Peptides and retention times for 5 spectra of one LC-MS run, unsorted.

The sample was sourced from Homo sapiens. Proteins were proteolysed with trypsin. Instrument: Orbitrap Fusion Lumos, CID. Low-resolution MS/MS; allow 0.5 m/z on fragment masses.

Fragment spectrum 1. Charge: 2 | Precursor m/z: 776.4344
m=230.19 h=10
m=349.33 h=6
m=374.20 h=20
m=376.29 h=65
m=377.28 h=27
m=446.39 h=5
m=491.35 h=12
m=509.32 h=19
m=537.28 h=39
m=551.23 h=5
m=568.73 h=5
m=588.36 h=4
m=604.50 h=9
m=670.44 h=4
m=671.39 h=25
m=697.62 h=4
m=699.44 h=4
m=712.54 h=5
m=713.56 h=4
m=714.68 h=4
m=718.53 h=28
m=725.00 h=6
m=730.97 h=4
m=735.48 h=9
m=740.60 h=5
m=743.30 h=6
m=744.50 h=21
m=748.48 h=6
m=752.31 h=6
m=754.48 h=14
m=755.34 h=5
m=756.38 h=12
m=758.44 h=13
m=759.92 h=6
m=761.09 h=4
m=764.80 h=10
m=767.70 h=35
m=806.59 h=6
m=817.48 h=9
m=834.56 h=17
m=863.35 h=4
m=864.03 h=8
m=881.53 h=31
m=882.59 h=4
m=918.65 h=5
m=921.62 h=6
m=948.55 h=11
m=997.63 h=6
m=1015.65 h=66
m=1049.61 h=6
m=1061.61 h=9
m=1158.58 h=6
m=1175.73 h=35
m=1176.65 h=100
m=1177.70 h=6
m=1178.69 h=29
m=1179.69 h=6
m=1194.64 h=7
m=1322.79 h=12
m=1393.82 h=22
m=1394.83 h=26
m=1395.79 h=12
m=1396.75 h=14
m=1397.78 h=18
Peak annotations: 349.33 a1; 376.29 y1; 377.28 b1; 491.35 y2; 509.32 a2; 537.28 b2; 588.36 y8^2; 604.50 y3; 718.53 y4; 735.48 b4; 767.70 parent-H2O^2; 806.59 a5; 817.48 y5; 834.56 b5; 918.65 y6; 948.55 b6; 997.63 y7-H2O; 1015.65 y7; 1061.61 b7; 1175.73 y8; 1176.65 b8; 1177.70 b8 isotope
First choice: [TMT6plex]-FC[Carbamidomethyl]PTVNLDK[TMT6plex]
Certainty: 99%
Retention time: 114.1 min

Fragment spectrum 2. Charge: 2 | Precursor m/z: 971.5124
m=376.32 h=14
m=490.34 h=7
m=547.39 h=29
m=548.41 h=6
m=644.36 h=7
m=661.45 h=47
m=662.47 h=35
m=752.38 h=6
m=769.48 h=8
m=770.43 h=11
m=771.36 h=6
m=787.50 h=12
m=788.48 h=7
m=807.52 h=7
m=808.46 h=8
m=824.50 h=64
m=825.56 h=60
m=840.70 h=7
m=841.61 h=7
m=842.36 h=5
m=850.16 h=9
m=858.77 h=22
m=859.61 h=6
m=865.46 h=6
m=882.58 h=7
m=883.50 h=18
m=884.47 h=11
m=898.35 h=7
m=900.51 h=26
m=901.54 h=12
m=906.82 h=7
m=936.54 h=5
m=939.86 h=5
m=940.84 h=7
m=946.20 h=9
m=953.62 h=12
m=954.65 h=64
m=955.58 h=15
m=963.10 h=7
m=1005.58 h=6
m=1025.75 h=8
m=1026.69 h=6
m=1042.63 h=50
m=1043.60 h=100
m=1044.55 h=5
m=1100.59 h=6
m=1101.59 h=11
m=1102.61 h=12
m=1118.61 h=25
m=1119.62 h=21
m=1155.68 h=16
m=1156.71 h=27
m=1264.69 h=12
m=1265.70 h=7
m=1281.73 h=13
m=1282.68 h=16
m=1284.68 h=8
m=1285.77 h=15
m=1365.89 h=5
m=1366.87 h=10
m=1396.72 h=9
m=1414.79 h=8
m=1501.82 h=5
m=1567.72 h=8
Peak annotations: 376.32 y1; 490.34 y2; 547.39 y3; 548.41 y3 isotope; 644.36 y4-NH3; 661.45 y4; 769.48 b7-H2O; 770.43 b7-NH3; 771.36 b7-NH3 isotope; 787.50 b7; 788.48 b7 isotope; 807.52 y5-NH3; 824.50 y5; 858.77 y13^2; 882.58 b8-H2O; 883.50 b8-NH3; 884.47 b8-NH3 isotope; 900.51 b8; 901.54 b8 isotope; 953.62 b9-H2O or y6-H2O; 1042.63 y7; 1100.59 b10-H2O; 1101.59 b10-NH3; 1118.61 b10; 1119.62 b10 isotope; 1155.68 y8; 1264.69 b11-NH3; 1265.70 b11-NH3 isotope; 1281.73 b11; 1284.68 y9; 1396.72 y10-NH3
First choice: LITNSEEIAFYNGNK[TMT6plex]
Certainty: 99%
Retention time: 101.4 min

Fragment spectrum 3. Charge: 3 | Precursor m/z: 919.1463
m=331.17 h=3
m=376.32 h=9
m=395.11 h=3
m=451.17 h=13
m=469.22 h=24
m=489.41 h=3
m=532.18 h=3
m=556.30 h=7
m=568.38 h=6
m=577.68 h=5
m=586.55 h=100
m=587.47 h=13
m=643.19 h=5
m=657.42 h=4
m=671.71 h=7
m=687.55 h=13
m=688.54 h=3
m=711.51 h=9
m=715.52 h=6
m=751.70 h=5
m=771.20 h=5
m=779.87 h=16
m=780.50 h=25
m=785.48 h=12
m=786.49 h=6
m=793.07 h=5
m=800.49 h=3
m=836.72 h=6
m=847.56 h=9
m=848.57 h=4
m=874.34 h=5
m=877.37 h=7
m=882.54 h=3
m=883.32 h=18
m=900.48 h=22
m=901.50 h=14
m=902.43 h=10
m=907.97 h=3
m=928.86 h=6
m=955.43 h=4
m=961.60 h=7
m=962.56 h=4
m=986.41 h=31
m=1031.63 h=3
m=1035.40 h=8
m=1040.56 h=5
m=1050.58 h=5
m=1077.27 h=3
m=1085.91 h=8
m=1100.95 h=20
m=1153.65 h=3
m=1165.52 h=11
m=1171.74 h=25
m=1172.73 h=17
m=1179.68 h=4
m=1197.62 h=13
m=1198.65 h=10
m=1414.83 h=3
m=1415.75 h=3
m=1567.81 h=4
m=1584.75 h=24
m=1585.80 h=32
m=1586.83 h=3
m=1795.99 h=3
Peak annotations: 376.32 y1; 489.41 y2; 556.30 b5; 568.38 y3-H2O; 586.55 y3; 587.47 y3 isotope; 643.19 y9^2; 657.42 b6; 687.55 y4; 688.54 y4 isotope; 751.70 y11^2; 779.87 y12^2; 785.48 b7; 786.49 b7 isotope; 793.07 b15^2; 836.72 y13^2; 847.56 y5; 848.57 y5 isotope; 882.54 b8-H2O; 900.48 b8; 901.50 b8 isotope; 928.86 y15^2; 961.60 y6; 962.56 y6 isotope; 986.41 y16^2; 1035.40 b19^2; 1085.91 b20^2; 1100.95 y18^2; 1153.65 y8-H2O; 1165.52 y19^2; 1171.74 y8; 1172.73 y8 isotope; 1179.68 b11-H2O; 1197.62 b11; 1198.65 b11 isotope; 1414.83 b13; 1415.75 b13 isotope; 1567.81 b15-NH3; 1584.75 b15
First choice: LEAIETQDPSLGC[Carbamidomethyl]GLPLNC[Carbamidomethyl]TPIK[TMT6plex]
Certainty: 99%
Retention time: 168.4 min

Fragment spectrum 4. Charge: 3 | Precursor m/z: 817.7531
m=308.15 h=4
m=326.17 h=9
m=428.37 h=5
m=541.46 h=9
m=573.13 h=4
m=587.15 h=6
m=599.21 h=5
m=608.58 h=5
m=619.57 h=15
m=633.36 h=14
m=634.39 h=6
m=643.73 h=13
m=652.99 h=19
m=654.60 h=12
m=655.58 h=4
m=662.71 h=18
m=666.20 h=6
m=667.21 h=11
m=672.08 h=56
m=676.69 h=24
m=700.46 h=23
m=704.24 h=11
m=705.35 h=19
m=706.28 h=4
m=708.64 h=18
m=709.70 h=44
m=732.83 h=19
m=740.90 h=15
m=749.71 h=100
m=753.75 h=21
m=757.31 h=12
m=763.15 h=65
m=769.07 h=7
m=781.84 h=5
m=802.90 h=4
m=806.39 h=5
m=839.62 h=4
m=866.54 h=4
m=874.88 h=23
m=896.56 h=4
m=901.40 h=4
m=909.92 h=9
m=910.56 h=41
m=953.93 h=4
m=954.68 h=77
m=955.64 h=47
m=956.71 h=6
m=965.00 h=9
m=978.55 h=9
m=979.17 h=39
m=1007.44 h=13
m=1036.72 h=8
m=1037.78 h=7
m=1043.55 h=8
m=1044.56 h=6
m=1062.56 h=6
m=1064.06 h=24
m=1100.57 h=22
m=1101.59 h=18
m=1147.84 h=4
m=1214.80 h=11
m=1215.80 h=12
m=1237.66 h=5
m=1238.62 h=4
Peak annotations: 308.15 y2-H2O; 326.17 y2; 428.37 b2; 541.46 b3; 619.57 y11^2; 633.36 y5; 634.39 y5 isotope; 652.99 b16^3; 654.60 b4; 655.58 b4 isotope; 672.08 b17^3; 676.69 b10^2; 704.24 y6; 705.35 b11^2; 708.64 y19^3; 709.70 b18^3; 749.71 y13^2; 753.75 b12^2; 763.15 b19^3; 839.62 b6; 874.88 b14^2; 909.92 b15^2; 954.68 b7; 955.64 b7 isotope; 978.55 b16^2; 1007.44 b17^2; 1043.55 y9; 1044.56 y9 isotope; 1064.06 b18^2; 1100.57 y10; 1101.59 y10 isotope; 1214.80 b9; 1237.66 y11; 1238.62 y11 isotope
First choice: [TMT6plex]-VVILGQDPYHGPNQAHGLC[Carbamidomethyl]F
Certainty: 99%
Retention time: 156.9 min

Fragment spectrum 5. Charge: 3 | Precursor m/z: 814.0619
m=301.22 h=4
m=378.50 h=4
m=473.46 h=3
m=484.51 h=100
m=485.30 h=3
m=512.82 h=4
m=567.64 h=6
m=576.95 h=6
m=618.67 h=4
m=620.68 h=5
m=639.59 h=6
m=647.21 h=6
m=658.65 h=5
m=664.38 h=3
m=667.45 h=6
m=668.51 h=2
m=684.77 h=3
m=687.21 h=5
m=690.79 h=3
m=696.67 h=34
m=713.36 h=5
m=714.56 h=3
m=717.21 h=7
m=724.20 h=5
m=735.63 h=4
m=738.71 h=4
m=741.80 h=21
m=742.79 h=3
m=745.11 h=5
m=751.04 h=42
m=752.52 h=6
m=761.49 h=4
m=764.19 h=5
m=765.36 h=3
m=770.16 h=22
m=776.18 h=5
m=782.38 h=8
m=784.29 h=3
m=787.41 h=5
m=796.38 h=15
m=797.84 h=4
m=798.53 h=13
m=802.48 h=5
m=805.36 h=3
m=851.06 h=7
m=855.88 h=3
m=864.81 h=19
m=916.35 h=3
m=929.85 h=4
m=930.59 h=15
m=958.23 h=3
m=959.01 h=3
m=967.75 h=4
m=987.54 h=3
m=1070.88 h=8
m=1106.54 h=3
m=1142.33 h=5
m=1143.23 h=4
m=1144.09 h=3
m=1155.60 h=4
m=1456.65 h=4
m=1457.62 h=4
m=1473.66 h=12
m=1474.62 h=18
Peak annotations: 301.22 b1; 484.51 b5^2; 512.82 b6^2; 696.67 b19^3; 713.36 y7; 724.20 b12^2; 751.04 b20^3; 752.52 b13^2; 770.16 b21^3; 796.38 b14^2; 864.81 b15^2; 967.75 b5; 1473.66 y17
First choice: [TMT6plex]-APK[TMT6plex]PDGPGGGPGGSHMGGNYGD
Certainty: 99%
Retention time: 35.2 min